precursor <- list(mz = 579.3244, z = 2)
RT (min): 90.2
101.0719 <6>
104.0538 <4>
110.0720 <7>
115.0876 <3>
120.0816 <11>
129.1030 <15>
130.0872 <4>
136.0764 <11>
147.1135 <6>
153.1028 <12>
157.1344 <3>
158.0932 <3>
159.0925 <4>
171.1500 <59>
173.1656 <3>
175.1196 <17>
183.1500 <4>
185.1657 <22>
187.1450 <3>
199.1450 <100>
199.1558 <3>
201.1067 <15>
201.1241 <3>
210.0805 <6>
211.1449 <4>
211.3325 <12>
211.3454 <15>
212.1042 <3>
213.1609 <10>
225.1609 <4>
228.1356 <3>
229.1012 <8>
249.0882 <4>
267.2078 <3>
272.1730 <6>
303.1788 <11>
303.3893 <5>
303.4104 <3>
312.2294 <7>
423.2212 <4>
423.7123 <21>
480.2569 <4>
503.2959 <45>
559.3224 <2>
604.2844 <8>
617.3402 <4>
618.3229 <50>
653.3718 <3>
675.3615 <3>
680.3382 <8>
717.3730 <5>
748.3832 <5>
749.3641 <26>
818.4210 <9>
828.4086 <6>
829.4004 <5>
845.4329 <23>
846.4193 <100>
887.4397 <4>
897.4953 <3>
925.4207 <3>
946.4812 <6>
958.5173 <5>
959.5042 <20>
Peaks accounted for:
846.42  y7
199.15  b2
171.15  a2
618.32  y5
503.30  y4
749.36  y6
185.17  internal VL-CO
423.71  y7^2
959.50  y8
175.12  y1
201.11  internal PM-CO
213.16  internal VL
229.10  internal PM
312.23  b3
828.41  y7-H2O
101.07  imm. Q
211.14  internal LP
480.26  y8^2
104.05  imm. M
183.15  internal LP-CO
158.09  y1-NH3
Rank 1: VVLPMN[+0.9840]SQIR
Conf.: near certain, 98%
Chemical formula: C50H88N14O15S
Calculated mass: 1156.6274 Da
Mass error: +5.9 ppm
Intensity explained: 67%
Backbone bonds with an ion: 6 of 9
Observed mass: 1156.634 Da
Residues the ladder does not order: S7-I9

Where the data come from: Sampled organism(s): Drosophila melanogaster. Protease used: trypsin. The spectra were recorded with HCD fragmentation.